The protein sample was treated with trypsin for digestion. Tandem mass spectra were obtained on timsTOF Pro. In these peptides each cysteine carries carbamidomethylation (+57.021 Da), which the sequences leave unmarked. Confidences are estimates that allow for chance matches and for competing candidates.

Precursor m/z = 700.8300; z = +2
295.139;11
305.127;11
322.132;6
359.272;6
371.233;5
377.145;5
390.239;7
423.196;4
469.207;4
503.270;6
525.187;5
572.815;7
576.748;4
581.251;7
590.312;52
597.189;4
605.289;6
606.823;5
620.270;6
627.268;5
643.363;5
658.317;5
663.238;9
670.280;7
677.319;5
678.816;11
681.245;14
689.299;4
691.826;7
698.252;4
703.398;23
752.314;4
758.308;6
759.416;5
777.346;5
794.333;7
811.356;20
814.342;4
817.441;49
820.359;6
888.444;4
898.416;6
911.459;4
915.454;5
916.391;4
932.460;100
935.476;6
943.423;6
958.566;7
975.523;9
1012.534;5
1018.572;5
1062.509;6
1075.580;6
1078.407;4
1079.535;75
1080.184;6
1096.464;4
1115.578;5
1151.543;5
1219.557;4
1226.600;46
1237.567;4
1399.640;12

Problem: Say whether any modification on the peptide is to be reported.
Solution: No.

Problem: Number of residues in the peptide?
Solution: Number of residues: 12.

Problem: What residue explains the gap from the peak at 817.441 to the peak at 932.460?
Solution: It works out to 115.019, which fits aspartate (D) (residue mass 115.027).

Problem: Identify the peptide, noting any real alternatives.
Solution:
1. SSFFDNISNELK - 99%

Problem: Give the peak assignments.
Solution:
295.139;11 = unknown
305.127;11 = unknown
322.132;6 = unknown
359.272;6 = unknown
371.233;5 = y3-H2O
377.145;5 = internal FDN
390.239;7 = unknown
423.196;4 = unknown
469.207;4 = b4
503.270;6 = unknown
525.187;5 = unknown
572.815;7 = unknown
576.748;4 = unknown
581.251;7 = unknown
590.312;52 = y5
597.189;4 = unknown
605.289;6 = y10-NH3 2+
606.823;5 = unknown
620.270;6 = unknown
627.268;5 = unknown
643.363;5 = unknown
658.317;5 = unknown
663.238;9 = unknown
670.280;7 = unknown
677.319;5 = unknown
678.816;11 = unknown
681.245;14 = b6-NH3
689.299;4 = unknown
691.826;7 = prec-H2O 2+
698.252;4 = unknown
703.398;23 = y6
752.314;4 = unknown
758.308;6 = unknown
759.416;5 = unknown
777.346;5 = unknown
794.333;7 = b7-NH3
811.356;20 = b7
814.342;4 = unknown
817.441;49 = y7
820.359;6 = unknown
888.444;4 = unknown
898.416;6 = unknown
911.459;4 = unknown
915.454;5 = unknown
916.391;4 = unknown
932.460;100 = y8
935.476;6 = unknown
943.423;6 = unknown
958.566;7 = unknown
975.523;9 = unknown
1012.534;5 = unknown
1018.572;5 = unknown
1062.509;6 = y9-NH3
1075.580;6 = unknown
1078.407;4 = unknown
1079.535;75 = y9
1080.184;6 = unknown
1096.464;4 = unknown
1115.578;5 = unknown
1151.543;5 = unknown
1219.557;4 = unknown
1226.600;46 = y10
1237.567;4 = unknown
1399.640;12 = unknown

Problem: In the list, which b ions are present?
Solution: b4 and b7.